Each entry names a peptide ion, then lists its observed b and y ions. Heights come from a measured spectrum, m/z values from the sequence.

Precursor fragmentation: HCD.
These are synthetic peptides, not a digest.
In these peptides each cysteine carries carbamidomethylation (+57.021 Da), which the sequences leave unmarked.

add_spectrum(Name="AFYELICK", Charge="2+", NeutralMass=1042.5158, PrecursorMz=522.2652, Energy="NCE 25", mass=[147.113, 219.113, 307.143, 382.176, 413.212, 420.228, 486.747, 511.219, 533.312, 624.303, 662.354, 737.387, 825.417, 897.417, 972.486], ab=[5, 48, 19, 7, 30, 15, 12, 4, 23, 3, 33, 1, 100, 1, 3], ann=["y1", "b2", "y2", "b3", "y6++", "y3", "y7++", "b4", "y4", "b5", "y5", "b6", "y6", "b7", "y7"])

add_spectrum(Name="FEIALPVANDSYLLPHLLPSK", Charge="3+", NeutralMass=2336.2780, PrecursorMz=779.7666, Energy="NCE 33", mass=[147.113, 234.145, 277.118, 331.198, 390.202, 396.242, 444.282, 557.366, 694.425, 784.428, 791.477, 882.488, 904.561, 939.030, 1017.646, 1180.709, 1267.741, 1382.768, 1496.811, 1567.848], ab=[11, 7, 100, 67, 44, 2, 22, 6, 6, 9, 71, 42, 20, 5, 14, 6, 9, 5, 9, 8], ann=["y1", "y2", "b2", "y3", "b3", "y7++", "y4", "y5", "y6", "y14++", "y7", "y16++", "y8", "y17++", "y9", "y10", "y11", "y12", "y13", "y14"])

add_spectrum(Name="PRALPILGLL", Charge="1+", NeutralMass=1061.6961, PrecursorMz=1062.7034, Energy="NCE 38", mass=[245.186, 254.161, 302.207, 325.198, 415.292, 438.282, 535.335, 625.428, 648.419, 761.503, 818.525, 931.609, 965.651], ab=[11, 100, 8, 57, 12, 54, 12, 53, 19, 13, 14, 15, 18], ann=["y2", "b2", "y3", "b3", "y4", "b4", "b5", "y6", "b6", "b7", "b8", "b9", "y9"])